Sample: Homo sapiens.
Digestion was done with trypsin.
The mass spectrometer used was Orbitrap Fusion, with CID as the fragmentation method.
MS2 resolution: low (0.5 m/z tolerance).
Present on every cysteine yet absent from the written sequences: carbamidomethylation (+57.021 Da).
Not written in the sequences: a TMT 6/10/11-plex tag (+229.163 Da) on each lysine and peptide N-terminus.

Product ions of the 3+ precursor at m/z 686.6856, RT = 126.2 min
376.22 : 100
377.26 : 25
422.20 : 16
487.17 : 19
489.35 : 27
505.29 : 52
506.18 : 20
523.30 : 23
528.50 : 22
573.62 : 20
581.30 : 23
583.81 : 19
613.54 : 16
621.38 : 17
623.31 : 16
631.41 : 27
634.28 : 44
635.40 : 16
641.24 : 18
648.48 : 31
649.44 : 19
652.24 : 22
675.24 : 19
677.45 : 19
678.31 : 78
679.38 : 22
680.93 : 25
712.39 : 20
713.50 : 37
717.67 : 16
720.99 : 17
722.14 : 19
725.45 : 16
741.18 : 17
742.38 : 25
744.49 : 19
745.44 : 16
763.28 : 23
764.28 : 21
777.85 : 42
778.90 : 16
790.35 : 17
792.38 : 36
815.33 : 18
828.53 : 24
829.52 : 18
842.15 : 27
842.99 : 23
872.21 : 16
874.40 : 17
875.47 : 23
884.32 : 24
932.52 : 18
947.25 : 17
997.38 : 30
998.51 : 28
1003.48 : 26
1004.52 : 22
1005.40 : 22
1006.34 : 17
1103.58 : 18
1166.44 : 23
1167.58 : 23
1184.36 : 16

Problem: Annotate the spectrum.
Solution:
| m/z | ion |
|---|---|
| 376.22 | y1 |
| 377.26 | y1 M+1 |
| 505.29 | y2 |
| 506.18 | y2 M+1 |
| 528.50 | y6(2+) |
| 583.81 | b7(2+) or y7-H2O(2+) |
| 634.28 | y3 |
| 635.40 | y3 M+1 |
| 648.48 | b8(2+) |
| 678.31 | b3 |
| 679.38 | b3 M+1 |
| 680.93 | prec-H2O(3+) |
| 763.28 | y4 |
| 777.85 | b10(2+) |
| 874.40 | b5 |
| 1003.48 | b6 |
| 1166.44 | y7-H2O or b7 |

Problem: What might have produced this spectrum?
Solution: YWVPVEYEEEEK - 99%

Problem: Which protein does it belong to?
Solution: Protein flightless-1 homolog (FLII, Q13045), residues 940 to 951.

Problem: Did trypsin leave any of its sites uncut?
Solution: Missed cleavages: none.

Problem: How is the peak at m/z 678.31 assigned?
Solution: It is b3 at m/z 678.31: the first 3 residues (YWV), charge 1+.